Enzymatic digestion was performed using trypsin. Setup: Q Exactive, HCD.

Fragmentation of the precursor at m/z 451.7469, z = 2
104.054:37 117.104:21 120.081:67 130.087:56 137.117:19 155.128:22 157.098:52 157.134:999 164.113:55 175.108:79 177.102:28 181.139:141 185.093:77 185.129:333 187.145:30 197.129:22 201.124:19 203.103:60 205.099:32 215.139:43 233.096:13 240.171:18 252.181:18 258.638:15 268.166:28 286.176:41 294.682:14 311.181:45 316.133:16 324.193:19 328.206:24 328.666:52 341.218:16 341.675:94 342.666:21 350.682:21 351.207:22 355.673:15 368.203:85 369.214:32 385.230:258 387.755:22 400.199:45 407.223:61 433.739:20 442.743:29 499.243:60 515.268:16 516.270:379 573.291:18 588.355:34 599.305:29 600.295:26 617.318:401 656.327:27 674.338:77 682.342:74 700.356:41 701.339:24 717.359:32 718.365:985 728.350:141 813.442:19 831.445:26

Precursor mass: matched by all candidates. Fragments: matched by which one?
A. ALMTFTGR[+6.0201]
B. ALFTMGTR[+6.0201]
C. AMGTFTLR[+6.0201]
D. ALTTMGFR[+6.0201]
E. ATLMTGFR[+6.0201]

D. Match counts for b and y ions: 4 for A, 4 for B, 2 for C, 10 for D and 6 for E.

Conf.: 0.99
Fragment matches: 157.134 -> a2 | 718.365 -> y6 | 617.318 -> y5 | 516.270 -> y4 | 185.129 -> b2 | 385.230 -> y3 | 181.139 -> y1 | 368.203 -> y3-NH3 | 175.108 -> internal TT-CO | 185.093 -> internal TT-H2O | 120.081 -> F immonium | 407.223 -> y7-H2O^2 | 203.103 -> internal TT | 499.243 -> y4-NH3 | 164.113 -> y1-NH3 | 311.181 -> y2-NH3 | 215.139 -> internal LT | 700.356 -> y6-H2O | 286.176 -> b3 | 104.054 -> M immonium | 369.214 -> b4-H2O | 205.099 -> internal GF | 187.145 -> internal LT-CO | 442.743 -> precursor-H2O^2 | 599.305 -> y5-H2O | 177.102 -> internal GF-CO | 268.166 -> b3-H2O | 831.445 -> y7 | 600.295 -> y5-NH3 | 701.339 -> y6-NH3 | 328.206 -> y2 | 197.129 -> internal LT-H2O | 350.682 -> y6-H2O^2 | 813.442 -> y7-H2O | 258.638 -> y4^2 | 233.096 -> internal TM